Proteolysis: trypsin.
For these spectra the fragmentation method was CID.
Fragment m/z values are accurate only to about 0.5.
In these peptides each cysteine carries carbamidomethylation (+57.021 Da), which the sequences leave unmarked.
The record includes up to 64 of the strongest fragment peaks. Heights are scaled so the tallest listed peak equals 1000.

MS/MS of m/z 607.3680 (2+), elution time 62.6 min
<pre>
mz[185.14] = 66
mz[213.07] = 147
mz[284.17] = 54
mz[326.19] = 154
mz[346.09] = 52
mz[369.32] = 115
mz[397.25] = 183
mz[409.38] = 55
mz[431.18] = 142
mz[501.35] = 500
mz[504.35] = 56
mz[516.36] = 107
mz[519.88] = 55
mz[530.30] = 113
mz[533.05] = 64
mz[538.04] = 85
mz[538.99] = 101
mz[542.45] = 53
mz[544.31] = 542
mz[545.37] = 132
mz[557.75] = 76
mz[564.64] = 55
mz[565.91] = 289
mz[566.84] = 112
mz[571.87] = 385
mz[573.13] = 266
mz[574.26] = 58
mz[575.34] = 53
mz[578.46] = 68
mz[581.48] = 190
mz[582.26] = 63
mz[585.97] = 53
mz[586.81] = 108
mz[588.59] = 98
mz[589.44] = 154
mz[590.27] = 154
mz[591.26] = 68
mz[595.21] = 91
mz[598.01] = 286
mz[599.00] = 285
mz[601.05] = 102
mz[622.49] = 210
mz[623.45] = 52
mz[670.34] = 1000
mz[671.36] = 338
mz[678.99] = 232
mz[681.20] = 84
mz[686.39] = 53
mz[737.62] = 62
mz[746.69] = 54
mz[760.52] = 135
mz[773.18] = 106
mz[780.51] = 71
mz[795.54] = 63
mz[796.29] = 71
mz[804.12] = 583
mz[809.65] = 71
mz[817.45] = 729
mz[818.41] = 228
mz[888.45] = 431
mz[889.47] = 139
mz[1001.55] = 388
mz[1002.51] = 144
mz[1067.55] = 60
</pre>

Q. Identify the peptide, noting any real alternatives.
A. VLLAFPNIQAK, 99%

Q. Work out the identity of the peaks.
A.
185.14  a2
213.07  b2
326.19  b3
346.09  y3
369.32  a4
397.25  b4
409.38  y7++
501.35  y9++
516.36  a5
544.31  b5
545.37  b5 iso1
557.75  y10++
670.34  y6
671.36  y6 iso1
817.45  y7
818.41  y7 iso1
888.45  y8
889.47  y8 iso1
1001.55  y9
1002.51  y9 iso1
1067.55  b10

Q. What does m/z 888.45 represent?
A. The peak at m/z 888.45 is y8: the last 8 residues (AFPNIQAK), charge 1+.

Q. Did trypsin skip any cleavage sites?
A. No, none.

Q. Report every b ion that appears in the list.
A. b2, b3, b4, b5 and b10.

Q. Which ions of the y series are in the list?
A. y3, y6, y7, y8, y9 and y10.